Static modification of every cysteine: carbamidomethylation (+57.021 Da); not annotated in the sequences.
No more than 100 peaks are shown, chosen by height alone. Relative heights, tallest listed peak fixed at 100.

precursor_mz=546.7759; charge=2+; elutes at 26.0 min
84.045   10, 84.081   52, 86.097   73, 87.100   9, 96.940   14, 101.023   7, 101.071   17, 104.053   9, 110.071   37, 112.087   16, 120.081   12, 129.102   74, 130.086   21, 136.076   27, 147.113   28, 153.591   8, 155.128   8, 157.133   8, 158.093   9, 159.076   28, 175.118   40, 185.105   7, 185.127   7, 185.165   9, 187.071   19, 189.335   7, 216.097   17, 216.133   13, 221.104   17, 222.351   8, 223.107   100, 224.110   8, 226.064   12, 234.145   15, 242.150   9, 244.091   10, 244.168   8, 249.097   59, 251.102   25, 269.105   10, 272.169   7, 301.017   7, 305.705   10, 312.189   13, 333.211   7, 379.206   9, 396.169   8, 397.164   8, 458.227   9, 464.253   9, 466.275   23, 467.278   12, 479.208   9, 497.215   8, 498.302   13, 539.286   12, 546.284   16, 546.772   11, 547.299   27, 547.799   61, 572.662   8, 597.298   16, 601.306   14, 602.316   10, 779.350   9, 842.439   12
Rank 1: SYLQHMVSK, very high, 99%
Molecular formula: C48H77N13O14S
Theoretical neutral mass: 1091.5434 Da
Precursor error: -5.6 ppm
Share of listed intensity explained: 47%
Backbone bonds with an ion: 6 of 8
Organism: Nitrospira moscoviensis
Residues the ladder does not order: S1-Y2, L3-Q4
Peak identities: {"84.045": "immonium Q-NH3", "84.081": "immonium K-NH3", "86.097": "immonium L/I", "87.100": "immonium L/I iso1", "101.071": "immonium Q", "104.053": "immonium M", "110.071": "immonium H", "129.102": "y1-H2O", "130.086": "y1-NH3", "136.076": "immonium Y", "147.113": "y1", "216.133": "y2-H2O", "223.107": "a2", "224.110": "a2 iso1", "234.145": "y2", "251.102": "b2", "333.211": "y3", "379.206": "int. LQH", "397.164": "int. QHM", "464.253": "y4", "601.306": "y5", "842.439": "y7"}

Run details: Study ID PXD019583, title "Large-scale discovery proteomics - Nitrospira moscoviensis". The sample was sourced from Nitrospira moscoviensis. Conditions of this sample: run type: fraction series; strain: M-1; genome: NZ_CP011801.1; material: cells; medium: NOB mineral salts medium with nitrite; setting: membrane bioreactor, steady state; extract: soluble protein fraction, high pH reversed-phase fractionated; fraction: high pH fraction 3. The digest was prepared with trypsin. The measurements were made on Q Exactive.